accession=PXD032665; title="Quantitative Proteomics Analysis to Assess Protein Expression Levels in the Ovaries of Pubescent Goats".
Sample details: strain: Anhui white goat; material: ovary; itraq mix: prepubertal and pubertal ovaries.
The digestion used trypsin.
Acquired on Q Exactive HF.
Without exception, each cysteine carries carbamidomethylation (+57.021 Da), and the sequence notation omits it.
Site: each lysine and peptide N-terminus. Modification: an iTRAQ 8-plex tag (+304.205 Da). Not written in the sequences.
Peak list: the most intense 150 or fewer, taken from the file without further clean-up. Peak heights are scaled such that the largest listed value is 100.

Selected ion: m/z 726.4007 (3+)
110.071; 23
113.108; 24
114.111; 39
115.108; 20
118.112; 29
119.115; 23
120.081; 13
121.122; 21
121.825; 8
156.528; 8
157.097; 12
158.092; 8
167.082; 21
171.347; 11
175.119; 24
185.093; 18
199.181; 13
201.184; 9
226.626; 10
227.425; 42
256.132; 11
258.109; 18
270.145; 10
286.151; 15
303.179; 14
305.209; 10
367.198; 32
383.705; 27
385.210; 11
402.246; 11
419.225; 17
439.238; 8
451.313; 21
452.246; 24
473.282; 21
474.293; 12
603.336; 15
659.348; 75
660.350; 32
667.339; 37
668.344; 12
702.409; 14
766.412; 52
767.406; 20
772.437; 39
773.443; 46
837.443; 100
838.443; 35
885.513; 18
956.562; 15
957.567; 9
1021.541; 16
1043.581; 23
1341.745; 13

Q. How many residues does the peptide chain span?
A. It has 19 residues.

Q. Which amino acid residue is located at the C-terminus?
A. It is arginine (R).

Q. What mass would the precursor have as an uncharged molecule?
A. That works out to 2176.180 Da: (m/z − 1.00728) × 3.

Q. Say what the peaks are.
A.
  113.11 reporter
  114.11 reporter
  115.11 reporter
  118.11 reporter
  119.12 reporter
  121.12 reporter
  157.10 internal VG
  158.09 y1-NH3
  167.08 internal PS-H2O
  175.12 y1
  185.09 internal PS
  258.11 internal GEA
  286.15 y3-NH3
  303.18 y3
  385.21 internal PSLS
  402.25 y4
  452.25 b1
  473.28 y5
  659.35 y7
  660.35 y7 iso1
  667.34 b3
  668.34 b3 iso1
  702.41 b4-CH4SO
  766.41 b4
  772.44 y8
  773.44 b5-CH4SO
  837.44 b5
  838.44 b5 iso1
  885.51 y9
  956.56 y10
  957.57 y10 iso1
  1021.54 b7
  1043.58 y11

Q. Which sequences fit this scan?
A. {"M[Oxidation]SQVAPSLSALIGEAVGAR": "99%"}